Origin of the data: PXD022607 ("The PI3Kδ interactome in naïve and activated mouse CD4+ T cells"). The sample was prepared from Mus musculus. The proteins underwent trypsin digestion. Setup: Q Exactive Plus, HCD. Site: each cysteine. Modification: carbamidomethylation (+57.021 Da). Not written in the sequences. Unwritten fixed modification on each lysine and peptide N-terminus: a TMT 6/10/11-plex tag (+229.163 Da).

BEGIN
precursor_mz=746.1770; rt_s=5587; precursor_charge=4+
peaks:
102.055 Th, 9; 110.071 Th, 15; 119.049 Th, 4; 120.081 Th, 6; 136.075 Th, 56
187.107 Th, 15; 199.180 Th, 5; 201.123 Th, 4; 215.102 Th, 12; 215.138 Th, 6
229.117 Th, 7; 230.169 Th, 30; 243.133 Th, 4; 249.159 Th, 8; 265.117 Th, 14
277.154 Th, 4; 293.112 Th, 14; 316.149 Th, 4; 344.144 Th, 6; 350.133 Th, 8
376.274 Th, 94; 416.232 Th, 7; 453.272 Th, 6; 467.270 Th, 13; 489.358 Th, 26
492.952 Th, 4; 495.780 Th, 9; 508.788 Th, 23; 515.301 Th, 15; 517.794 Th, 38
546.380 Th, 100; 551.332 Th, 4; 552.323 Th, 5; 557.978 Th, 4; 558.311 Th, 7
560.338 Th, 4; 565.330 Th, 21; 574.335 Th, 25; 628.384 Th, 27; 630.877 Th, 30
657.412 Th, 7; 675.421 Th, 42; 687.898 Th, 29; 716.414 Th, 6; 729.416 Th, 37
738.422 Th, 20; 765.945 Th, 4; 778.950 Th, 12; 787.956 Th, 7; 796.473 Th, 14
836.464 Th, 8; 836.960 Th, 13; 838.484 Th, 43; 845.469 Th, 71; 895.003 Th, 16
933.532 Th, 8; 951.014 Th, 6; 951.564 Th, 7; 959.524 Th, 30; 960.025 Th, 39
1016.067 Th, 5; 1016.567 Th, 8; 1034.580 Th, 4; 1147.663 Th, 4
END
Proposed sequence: GQ(+0.98)VLPAHTLLNTVDVELIYEGIK
Confidence: confident
Modifications: deamidation on Q2
Calculated monoisotopic mass: 2980.6891 Da
Precursor error: -3.4 ppm
Intensity explained: 94%
Bond coverage: 20 of 22
Protein match: Acetyl-CoA carboxylase 1 (Acaca, Q5SWU9)
Residues: 657-679
Explained peaks: 102.06 is immonium E | 110.07 is immonium H | 136.08 is immonium Y | 187.11 is int. VD-CO | 201.12 is int. TV | 215.10 is int. VD | 215.14 is int. TL | 229.12 is int. Q(+0.98)V | 230.17 is intact tag | 243.13 is int. EL | 249.16 is int. IY-CO | 265.12 is int. YE-CO | 277.15 is int. IY | 293.11 is int. YE | 316.15 is int. TVD | 344.14 is int. DVE | 350.13 is int. YEG | 376.27 is y(1)+ | 416.23 is b(2)+ | 467.27 is b(7)++ | 489.36 is y(2)+ | 508.79 is b(8)-H2O++ | 515.30 is b(3)+ | 517.79 is b(8)++ | 546.38 is y(3)+ | 565.33 is b(9)-H2O++ | 574.34 is b(9)++ | 628.38 is b(4)+ | 630.88 is b(10)++ | 657.41 is y(4)-H2O+ | 675.42 is y(4)+ | 687.90 is b(11)++ | 729.42 is y(17)+++ | 738.42 is b(12)++ | 778.95 is b(13)-H2O++ | 787.96 is b(13)++ | 796.47 is b(6)+ | 836.46 is b(14)-H2O++ | 836.96 is b(14)-NH3++ | 838.48 is y(5)+ | 845.47 is b(14)++ | 895.00 is b(15)++ | 933.53 is b(7)+ | 951.01 is b(16)-NH3++ | 951.56 is y(6)+ | 959.52 is b(16)++ | 960.03 is b(16)++ iso1 | 1016.07 is b(17)++ | 1016.57 is b(8)-H2O+ | 1034.58 is b(8)+ | 1147.66 is b(9)+